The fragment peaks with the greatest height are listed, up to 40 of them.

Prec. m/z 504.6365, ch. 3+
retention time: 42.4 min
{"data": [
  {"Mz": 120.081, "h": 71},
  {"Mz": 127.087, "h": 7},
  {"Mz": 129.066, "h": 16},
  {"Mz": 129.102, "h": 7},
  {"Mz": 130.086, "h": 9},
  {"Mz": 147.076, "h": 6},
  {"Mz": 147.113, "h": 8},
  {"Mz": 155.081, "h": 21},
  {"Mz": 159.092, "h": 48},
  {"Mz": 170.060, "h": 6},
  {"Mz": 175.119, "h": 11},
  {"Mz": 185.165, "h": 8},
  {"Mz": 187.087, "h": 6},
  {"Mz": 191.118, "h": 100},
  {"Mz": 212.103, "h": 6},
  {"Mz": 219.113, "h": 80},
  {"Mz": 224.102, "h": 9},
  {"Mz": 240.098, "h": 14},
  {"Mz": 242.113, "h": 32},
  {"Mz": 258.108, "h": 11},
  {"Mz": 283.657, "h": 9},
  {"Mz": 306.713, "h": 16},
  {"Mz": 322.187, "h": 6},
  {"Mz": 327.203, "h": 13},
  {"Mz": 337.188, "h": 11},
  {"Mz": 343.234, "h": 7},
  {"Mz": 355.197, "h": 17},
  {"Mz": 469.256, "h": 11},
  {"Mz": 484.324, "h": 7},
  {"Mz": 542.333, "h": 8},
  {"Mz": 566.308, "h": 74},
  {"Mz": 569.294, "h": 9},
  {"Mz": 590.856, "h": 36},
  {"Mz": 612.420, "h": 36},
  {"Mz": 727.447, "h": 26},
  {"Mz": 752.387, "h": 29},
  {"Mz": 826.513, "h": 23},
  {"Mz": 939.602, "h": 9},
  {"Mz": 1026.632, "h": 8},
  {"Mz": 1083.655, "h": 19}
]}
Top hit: AFLPGSLVDLRPVK
Probability correct: 99%
Modified residues: none; Calculated monoisotopic mass: 1510.8871 Da; Error: +0.3 ppm; Matched intensity: 66%; Bonds covered: 10 of 13; Neutral mass: 1510.888 Da; Stretches of unproven order: A1-F2, L10-R11, P12-V13
Labelled peaks: imm. F 120.081; int. PG-CO 127.087; y1-H2O 129.102; y1-NH3 130.086; y1 147.113; int. PG 155.081; a2 191.118; b2 219.113; int. PGS-H2O 224.102; int. PGS 242.113; y5^2 306.713; y3 343.234; int. LPGS 355.197; y10^2 542.333; int. PGSLVD 569.294; y11^2 590.856; y5 612.420; y6 727.447; y7 826.513; y8 939.602; y9 1026.632; y10 1083.655

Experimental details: Digestion: trypsin. Instrument of acquisition: Q Exactive.